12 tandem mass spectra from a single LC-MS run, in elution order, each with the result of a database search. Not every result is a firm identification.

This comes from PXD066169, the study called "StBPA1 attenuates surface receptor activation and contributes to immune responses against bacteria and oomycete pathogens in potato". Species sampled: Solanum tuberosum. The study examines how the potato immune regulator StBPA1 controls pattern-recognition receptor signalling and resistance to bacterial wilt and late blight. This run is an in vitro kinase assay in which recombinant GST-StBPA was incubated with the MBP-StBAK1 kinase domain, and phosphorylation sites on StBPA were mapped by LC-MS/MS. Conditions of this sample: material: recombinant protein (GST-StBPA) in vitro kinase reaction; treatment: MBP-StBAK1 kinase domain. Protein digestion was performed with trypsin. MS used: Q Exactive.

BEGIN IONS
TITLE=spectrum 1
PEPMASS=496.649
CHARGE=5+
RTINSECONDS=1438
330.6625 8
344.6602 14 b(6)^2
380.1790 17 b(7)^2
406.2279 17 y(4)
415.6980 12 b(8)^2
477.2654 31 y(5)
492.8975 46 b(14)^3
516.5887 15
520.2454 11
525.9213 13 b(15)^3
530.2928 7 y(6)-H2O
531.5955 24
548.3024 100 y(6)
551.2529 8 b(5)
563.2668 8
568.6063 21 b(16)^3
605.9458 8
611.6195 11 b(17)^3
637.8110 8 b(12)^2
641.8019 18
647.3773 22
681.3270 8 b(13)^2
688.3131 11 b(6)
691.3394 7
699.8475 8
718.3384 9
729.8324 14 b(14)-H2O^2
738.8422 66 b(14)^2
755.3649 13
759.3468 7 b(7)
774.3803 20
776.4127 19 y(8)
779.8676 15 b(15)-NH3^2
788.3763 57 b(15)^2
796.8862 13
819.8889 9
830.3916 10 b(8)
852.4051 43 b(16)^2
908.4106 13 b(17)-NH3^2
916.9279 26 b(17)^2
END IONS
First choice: GHVQEHAATSAK(cam)SDVQEVAATSAK (leaning, 65%); anything else (doubtful, 35%)

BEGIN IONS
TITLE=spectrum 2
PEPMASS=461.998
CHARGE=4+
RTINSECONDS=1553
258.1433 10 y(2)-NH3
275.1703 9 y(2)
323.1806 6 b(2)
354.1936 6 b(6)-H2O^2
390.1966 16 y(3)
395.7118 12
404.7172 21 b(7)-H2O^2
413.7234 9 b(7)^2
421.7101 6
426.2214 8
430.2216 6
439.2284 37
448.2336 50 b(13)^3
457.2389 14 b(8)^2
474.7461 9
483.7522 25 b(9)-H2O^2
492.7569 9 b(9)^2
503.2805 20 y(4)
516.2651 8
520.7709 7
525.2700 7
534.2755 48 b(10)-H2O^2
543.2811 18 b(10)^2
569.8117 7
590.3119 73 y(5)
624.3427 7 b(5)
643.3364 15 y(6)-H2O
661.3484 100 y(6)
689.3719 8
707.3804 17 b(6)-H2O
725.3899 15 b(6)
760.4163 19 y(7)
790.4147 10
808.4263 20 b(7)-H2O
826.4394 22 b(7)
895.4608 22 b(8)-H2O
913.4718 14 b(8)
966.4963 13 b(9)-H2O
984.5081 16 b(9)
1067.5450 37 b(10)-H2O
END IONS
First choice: HK(cam)ITSTTSATVASLDQK (tentative, 40%); H(cam)KITSTTSATVASLDQK (doubtful, 25%); (cam)-HKITSTTSATVASLDQK (doubtful, 10%); anything else (doubtful, 25%)
These differ only in where the modification sits.

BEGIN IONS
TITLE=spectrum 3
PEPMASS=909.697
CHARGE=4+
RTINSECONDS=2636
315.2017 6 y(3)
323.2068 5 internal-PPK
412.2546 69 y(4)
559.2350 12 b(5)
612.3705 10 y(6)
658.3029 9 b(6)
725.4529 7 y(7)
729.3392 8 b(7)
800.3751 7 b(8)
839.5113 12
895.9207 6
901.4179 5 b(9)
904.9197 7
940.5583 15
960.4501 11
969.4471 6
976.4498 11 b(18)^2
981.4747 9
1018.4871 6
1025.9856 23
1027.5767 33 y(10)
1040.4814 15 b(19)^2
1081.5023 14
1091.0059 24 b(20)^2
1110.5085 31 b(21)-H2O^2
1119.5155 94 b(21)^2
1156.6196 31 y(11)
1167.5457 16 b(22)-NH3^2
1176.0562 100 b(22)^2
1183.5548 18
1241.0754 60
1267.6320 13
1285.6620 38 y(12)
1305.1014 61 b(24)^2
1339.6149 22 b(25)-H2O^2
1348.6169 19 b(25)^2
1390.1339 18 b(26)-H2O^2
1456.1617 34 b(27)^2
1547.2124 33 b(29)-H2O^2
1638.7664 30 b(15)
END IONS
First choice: SDVQEVAATSAK(cam)QEHPESQTGIEESTNLSLPPKA (tentative, 40%); SDVQEVAATSAKQEH(cam)PESQTGIEESTNLSLPPKA (doubtful, 25%); SDVQEVAATSAKQE(cam)HPESQTGIEESTNLSLPPKA (doubtful, 5%); anything else (doubtful, 30%)
These differ only in where the modification sits.

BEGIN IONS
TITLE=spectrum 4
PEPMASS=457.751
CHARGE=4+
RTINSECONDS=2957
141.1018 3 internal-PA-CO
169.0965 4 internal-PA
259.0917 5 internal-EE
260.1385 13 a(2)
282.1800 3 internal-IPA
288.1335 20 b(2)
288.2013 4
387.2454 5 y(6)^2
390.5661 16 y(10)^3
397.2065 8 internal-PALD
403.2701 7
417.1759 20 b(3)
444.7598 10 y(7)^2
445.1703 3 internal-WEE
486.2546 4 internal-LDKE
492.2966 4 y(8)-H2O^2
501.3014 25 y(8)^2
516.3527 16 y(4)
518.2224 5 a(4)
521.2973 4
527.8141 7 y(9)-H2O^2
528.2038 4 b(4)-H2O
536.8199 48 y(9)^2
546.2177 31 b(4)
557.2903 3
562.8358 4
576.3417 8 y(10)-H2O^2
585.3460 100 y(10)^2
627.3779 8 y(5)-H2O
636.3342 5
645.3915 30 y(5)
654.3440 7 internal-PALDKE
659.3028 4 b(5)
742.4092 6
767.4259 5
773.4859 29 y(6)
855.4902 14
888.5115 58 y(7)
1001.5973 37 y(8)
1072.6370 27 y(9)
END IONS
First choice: TWEEIPALDKELK(cam)AK (leaning, 65%); TWEEIPALDKELKAK(cam) (doubtful, 5%); anything else (doubtful, 30%)
These differ only in where the modification sits.

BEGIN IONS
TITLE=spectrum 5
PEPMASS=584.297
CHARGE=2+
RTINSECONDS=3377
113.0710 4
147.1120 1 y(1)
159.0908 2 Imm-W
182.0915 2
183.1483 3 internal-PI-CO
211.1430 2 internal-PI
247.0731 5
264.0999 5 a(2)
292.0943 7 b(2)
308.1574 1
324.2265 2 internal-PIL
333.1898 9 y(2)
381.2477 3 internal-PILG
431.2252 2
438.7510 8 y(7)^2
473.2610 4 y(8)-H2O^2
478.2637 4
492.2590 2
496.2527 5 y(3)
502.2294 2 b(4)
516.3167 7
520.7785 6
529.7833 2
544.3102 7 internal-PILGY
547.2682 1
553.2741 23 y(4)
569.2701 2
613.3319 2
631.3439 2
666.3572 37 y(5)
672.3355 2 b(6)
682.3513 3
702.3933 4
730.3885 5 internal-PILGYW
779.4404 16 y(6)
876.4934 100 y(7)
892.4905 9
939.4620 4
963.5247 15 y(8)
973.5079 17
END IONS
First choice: (cam)-M(ox)SPILGYWK (fairly confident, 90%)
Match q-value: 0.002

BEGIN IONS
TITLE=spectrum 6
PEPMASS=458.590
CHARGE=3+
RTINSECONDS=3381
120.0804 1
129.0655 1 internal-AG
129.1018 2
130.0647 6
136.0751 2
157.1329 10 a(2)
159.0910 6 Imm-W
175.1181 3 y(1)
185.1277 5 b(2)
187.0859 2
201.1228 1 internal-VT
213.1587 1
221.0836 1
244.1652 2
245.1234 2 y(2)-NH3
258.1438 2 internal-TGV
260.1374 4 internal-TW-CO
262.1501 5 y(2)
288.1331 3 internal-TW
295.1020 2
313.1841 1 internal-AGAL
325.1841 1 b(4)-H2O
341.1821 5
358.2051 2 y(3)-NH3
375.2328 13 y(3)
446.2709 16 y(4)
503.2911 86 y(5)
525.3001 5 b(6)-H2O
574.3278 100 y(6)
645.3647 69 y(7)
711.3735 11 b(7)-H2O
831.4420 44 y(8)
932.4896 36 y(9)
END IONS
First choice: ALTGVTWAAGALSR (confident, 99%)
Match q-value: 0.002
Termini: one end was not made by the enzyme

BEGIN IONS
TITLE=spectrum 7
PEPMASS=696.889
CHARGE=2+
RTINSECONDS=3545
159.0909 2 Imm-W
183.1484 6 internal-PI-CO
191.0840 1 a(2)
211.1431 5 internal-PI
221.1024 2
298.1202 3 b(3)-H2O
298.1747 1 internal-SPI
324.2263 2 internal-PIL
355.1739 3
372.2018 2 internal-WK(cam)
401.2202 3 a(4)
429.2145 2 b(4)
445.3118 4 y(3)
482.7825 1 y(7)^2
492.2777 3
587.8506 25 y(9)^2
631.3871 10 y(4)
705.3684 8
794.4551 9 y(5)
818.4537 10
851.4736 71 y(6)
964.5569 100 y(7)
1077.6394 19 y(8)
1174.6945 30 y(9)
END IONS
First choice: MSPILGYWK(cam)IK (leaning, 70%); anything else (doubtful, 30%)

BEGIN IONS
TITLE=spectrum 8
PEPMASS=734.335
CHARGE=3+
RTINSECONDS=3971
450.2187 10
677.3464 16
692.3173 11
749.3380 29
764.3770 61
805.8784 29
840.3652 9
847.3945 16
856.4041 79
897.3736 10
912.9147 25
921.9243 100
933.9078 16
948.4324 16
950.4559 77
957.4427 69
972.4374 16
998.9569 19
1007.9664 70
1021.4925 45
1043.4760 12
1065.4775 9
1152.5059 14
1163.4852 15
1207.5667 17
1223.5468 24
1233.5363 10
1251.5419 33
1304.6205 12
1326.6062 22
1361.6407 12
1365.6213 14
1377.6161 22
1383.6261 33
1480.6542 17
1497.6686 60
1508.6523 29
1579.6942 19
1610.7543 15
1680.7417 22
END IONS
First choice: unknown

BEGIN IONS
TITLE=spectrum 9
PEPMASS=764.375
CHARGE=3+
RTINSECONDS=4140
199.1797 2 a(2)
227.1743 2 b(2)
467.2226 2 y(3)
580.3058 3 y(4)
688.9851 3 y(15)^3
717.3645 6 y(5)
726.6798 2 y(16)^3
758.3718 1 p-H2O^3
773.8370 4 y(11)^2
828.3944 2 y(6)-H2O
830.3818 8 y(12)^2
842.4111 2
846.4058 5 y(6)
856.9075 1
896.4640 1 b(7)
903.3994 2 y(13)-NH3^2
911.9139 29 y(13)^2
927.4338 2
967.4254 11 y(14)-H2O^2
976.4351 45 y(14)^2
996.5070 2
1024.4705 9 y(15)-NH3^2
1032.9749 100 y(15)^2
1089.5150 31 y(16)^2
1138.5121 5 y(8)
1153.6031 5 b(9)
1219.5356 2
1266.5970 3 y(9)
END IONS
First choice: LLLEYLEEKYEEHLYER, carrying a sodium ion in place of a proton (+21.982 Da) at an undetermined site (fairly confident, 90%)

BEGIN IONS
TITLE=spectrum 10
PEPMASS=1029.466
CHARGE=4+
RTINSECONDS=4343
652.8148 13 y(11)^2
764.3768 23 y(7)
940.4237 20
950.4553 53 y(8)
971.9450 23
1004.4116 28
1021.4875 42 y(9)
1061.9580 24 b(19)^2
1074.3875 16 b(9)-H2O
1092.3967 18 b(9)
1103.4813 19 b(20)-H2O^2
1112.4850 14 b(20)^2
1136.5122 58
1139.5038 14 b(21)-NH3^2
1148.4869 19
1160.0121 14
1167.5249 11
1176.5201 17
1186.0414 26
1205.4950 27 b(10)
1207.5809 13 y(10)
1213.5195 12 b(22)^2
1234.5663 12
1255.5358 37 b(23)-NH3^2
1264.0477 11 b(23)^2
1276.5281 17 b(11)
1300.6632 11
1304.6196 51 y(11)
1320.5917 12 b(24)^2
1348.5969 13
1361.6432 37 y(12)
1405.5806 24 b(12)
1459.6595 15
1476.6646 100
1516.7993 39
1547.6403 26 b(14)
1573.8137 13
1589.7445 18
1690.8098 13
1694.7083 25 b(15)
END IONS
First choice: H(cam)MNADTDYSIAEAAFNKGETAMTINGPWAWSNIDTSK (doubtful, 20%); HMNADTD(cam)YSIAEAAFNKGETAMTINGPWAWSNIDTSK (doubtful, 5%); HMNAD(cam)TDYSIAEAAFNKGETAMTINGPWAWSNIDTSK (doubtful, 5%); anything else (leaning, 70%)
These differ only in where the modification sits.

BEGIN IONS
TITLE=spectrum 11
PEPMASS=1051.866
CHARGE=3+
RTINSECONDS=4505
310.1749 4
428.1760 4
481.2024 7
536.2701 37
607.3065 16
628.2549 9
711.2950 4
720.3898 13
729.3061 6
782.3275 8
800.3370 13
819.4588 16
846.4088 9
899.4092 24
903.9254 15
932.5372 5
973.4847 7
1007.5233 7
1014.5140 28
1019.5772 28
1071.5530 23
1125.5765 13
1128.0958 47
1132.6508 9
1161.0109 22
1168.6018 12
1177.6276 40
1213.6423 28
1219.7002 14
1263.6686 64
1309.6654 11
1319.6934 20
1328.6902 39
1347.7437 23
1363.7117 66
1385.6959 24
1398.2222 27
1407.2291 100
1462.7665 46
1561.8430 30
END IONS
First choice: no reliable match

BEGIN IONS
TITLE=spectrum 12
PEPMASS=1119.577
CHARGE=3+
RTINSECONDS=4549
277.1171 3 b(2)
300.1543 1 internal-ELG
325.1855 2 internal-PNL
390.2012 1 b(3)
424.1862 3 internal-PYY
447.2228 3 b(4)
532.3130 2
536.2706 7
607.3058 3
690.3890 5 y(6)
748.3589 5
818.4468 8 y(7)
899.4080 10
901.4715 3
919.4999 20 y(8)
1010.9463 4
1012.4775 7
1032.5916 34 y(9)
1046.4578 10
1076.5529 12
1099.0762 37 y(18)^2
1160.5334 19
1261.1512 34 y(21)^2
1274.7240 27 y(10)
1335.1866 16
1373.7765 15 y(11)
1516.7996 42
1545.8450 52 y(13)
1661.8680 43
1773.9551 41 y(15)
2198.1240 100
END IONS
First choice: FELGLEFPNLPYYIDGDVK(glut)LTQSMAIIR (tentative, 40%); anything else (tentative, 60%)